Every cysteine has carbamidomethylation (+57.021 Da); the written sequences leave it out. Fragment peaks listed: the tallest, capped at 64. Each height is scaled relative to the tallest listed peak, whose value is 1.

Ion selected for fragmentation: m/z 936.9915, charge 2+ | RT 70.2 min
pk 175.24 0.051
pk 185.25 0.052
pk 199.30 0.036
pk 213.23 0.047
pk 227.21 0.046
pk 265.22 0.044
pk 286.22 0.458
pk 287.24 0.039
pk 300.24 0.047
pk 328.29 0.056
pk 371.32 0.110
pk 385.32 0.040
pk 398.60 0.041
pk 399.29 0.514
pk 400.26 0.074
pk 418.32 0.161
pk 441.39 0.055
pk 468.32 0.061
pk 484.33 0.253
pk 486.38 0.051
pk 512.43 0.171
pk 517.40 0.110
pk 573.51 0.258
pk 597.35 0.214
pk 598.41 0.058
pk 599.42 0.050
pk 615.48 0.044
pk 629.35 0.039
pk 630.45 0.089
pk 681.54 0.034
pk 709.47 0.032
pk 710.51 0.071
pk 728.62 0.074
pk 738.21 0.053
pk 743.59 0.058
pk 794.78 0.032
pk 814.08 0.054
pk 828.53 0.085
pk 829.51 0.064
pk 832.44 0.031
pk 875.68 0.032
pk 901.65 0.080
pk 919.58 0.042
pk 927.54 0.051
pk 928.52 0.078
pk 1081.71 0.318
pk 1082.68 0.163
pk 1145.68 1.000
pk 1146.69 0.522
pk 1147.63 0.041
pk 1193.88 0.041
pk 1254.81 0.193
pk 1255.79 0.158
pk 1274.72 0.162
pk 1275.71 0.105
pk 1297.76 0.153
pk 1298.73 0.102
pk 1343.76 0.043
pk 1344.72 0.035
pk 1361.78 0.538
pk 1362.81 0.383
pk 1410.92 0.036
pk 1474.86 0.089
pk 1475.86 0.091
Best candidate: ADVLISEPM[+15.9949]GTLLVNER (high, 99%)
Modifications: oxidation on M9; Chemical formula: C80H137N21O28S; Calculated mass: 1871.9663 Da; Error: +1.2 ppm; Intensity explained: 65%; Cleavages seen: 10 of 16; Measured neutral mass: 1871.968 Da; Residues the ladder does not order: A1-V3, P8-T11, N15-E16
Labelled peaks:
pk 175.24 0.051 <y1>
pk 185.25 0.052 <?>
pk 199.30 0.036 <?>
pk 213.23 0.047 <?>
pk 227.21 0.046 <?>
pk 265.22 0.044 <?>
pk 286.22 0.458 <b3>
pk 287.24 0.039 <?>
pk 300.24 0.047 <?>
pk 328.29 0.056 <?>
pk 371.32 0.110 <a4>
pk 385.32 0.040 <?>
pk 398.60 0.041 <?>
pk 399.29 0.514 <b4>
pk 400.26 0.074 <?>
pk 418.32 0.161 <y3>
pk 441.39 0.055 <?>
pk 468.32 0.061 <?>
pk 484.33 0.253 <a5>
pk 486.38 0.051 <?>
pk 512.43 0.171 <b5>
pk 517.40 0.110 <y4>
pk 573.51 0.258 <y10 2+>
pk 597.35 0.214 <?>
pk 598.41 0.058 <?>
pk 599.42 0.050 <b6>
pk 615.48 0.044 <?>
pk 629.35 0.039 <?>
pk 630.45 0.089 <y5>
pk 681.54 0.034 <y12 2+>
pk 709.47 0.032 <?>
pk 710.51 0.071 <b7-H2O>
pk 728.62 0.074 <?>
pk 738.21 0.053 <y13 2+>
pk 743.59 0.058 <y6>
pk 794.78 0.032 <?>
pk 814.08 0.054 <?>
pk 828.53 0.085 <?>
pk 829.51 0.064 <?>
pk 832.44 0.031 <?>
pk 875.68 0.032 <?>
pk 901.65 0.080 <?>
pk 919.58 0.042 <?>
pk 927.54 0.051 <?>
pk 928.52 0.078 <?>
pk 1081.71 0.318 <?>
pk 1082.68 0.163 <?>
pk 1145.68 1.000 <y10>
pk 1146.69 0.522 <y10 isotope>
pk 1147.63 0.041 <?>
pk 1193.88 0.041 <?>
pk 1254.81 0.193 <?>
pk 1255.79 0.158 <?>
pk 1274.72 0.162 <y11>
pk 1275.71 0.105 <y11 isotope>
pk 1297.76 0.153 <?>
pk 1298.73 0.102 <?>
pk 1343.76 0.043 <y12-H2O>
pk 1344.72 0.035 <?>
pk 1361.78 0.538 <y12>
pk 1362.81 0.383 <y12 isotope>
pk 1410.92 0.036 <?>
pk 1474.86 0.089 <y13>
pk 1475.86 0.091 <y13 isotope>

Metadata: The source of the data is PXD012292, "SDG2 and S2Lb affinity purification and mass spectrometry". The sample analysed here came from Arabidopsis thaliana. Proteins were subjected to digestion with trypsin. Which instrument? Orbitrap Fusion. Low-resolution MS/MS; allow 0.5 m/z on fragment masses.